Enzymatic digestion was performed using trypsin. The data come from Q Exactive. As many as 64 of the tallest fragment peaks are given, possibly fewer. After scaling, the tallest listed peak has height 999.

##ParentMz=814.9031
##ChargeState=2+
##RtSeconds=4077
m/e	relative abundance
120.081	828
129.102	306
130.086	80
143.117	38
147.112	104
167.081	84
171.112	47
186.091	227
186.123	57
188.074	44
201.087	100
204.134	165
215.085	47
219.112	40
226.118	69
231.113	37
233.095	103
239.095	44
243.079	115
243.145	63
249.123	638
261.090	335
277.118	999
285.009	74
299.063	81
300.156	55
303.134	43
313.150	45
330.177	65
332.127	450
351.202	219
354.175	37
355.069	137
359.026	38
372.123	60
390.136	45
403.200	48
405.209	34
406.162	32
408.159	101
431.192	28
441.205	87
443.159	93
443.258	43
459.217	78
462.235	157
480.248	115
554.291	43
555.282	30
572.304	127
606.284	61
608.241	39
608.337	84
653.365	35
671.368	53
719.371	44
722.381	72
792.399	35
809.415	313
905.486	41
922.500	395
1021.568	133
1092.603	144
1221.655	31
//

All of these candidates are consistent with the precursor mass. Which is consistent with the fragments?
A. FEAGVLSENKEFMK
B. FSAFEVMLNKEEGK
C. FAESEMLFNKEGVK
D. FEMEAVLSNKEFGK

Candidate D.

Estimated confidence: 99%
Ion assignments:
m/z 147.112: y1+ +K
m/z 204.134: y2+ +G
m/z 351.202: y3+ +F
m/z 480.248: y4+ +E
m/z 608.337: y5+ +K
m/z 722.381: y6+ +N
m/z 809.415: y7+ +S
m/z 405.209: y7++
m/z 922.500: y8+ +L
m/z 1021.568: y9+ +V
m/z 1092.603: y10+ +A
m/z 1221.655: y11+ +E
m/z 277.118: b2+ +FE
m/z 408.159: b3+ +M
m/z 608.241: b5+ +EA
m/z 129.102: y1-H2O+
m/z 130.086: y1-NH3+
m/z 186.123: y2-H2O+
m/z 462.235: y4-H2O+
m/z 249.123: a2+
m/z 143.117: AV-CO internal
m/z 171.112: AV internal
m/z 201.087: EA internal
m/z 233.095: EM-CO internal
m/z 243.079: EM-H2O internal
m/z 243.145: NK internal
m/z 261.090: EM internal
m/z 300.156: EAV internal
m/z 330.177: SNK internal
m/z 332.127: MEA internal
m/z 431.192: MEAV internal
m/z 443.258: LSNK internal
m/z 459.217: SNKE internal
m/z 120.081: immonium F